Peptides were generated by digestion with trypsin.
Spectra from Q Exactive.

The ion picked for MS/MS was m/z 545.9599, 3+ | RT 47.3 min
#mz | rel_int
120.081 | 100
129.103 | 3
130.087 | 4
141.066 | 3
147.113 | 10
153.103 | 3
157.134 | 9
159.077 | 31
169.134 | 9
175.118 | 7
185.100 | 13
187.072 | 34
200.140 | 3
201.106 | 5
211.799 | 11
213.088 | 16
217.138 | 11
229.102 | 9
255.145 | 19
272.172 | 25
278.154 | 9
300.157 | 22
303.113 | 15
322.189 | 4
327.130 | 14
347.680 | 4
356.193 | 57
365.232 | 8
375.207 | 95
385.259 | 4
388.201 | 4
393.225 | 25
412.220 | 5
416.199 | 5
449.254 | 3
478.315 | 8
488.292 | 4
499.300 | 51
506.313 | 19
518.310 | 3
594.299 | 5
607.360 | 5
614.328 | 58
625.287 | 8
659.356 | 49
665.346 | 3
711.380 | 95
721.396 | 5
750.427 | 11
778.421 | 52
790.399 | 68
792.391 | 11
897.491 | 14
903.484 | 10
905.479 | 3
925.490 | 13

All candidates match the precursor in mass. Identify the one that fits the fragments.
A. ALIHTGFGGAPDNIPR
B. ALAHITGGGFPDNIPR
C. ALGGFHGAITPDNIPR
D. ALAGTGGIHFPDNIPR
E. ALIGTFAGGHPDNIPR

Best fit: B
The number of matched b and y ions is 8 for A, 13 for B, 8 for C, 9 for D and 8 for E.

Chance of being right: 99%
Fragment assignments: 120.081 [imm. F], 141.066 [internal TG-H2O], 157.134 [a2], 159.077 [internal TG], 175.118 [y1], 213.088 [internal PD], 255.145 [y2-NH3], 272.172 [y2], 322.189 [internal LAH], 327.130 [internal PDN], 347.680 [y6-NH3^2], 356.193 [y6^2], 365.232 [a4], 385.259 [y3], 393.225 [b4], 478.315 [a5], 499.300 [y4], 506.313 [b5], 607.360 [b6], 614.328 [y5], 711.380 [y6], 721.396 [b8], 750.427 [a9], 778.421 [b9], 897.491 [a10], 925.490 [b10]
Probably mixed in: DAIMGNIPMK/2 at m/z 545.28, with 147.113 [y1], 187.072 [b2], 278.154 [y2], 300.157 [b3], 375.207 [y3], 488.292 [y4], 659.356 [y6], 790.399 [y7], 903.484 [y8]